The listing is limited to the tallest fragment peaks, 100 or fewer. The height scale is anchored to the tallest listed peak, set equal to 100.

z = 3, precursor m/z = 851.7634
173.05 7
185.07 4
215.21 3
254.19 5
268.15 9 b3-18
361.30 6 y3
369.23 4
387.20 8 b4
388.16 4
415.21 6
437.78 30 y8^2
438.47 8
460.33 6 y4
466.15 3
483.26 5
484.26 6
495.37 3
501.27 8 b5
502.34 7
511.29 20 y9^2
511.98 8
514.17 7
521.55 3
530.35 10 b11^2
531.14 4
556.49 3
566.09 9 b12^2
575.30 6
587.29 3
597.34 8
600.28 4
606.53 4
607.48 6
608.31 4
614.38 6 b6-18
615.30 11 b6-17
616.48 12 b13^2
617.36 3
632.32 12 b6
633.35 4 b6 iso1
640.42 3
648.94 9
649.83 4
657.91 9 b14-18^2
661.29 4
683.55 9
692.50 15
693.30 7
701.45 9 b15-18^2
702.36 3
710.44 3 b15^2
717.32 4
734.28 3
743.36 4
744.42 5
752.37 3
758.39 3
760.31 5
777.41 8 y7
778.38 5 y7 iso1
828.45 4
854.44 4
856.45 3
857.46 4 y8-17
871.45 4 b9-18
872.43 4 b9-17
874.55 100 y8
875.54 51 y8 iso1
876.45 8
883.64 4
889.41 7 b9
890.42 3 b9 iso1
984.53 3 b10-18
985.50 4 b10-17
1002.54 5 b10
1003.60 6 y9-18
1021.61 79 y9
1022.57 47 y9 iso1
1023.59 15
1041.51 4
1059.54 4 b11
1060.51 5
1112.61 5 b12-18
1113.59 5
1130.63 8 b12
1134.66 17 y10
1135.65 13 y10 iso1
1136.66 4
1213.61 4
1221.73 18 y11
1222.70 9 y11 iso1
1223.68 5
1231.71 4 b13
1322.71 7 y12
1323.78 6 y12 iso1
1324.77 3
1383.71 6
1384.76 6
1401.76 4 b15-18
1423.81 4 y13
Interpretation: ATITNMGAELGATTSIFPSDDVTLK
Assignment confidence: very high, 99%
Modified residues: none | Precursor error: +0.2 ppm | Matched intensity: 67% | Bond coverage: 15 of 24 | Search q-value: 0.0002 | Protein: Aconitate hydratase (Ccel_2176, B8I485) | Protein positions: 208-232 | Stretches of unproven order: A1-T4, G7-E9, S19-D21, T23-K25

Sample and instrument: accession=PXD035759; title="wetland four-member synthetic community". Sample details: organism: Ruminiclostridium cellulolyticum + Desulfovibrio vulgaris + Methanospirillum hungatei + Methanosaeta concilii; strain: H10 + Hildenborough + JF-1 + GP6; material: cells (quad-culture cell pellet); medium: modified VM medium with 10 g/L cellulose. Protein digestion was performed with trypsin. Spectra from LTQ Orbitrap Elite, fragmentation method HCD. Fragment tolerance: 0.5 m/z.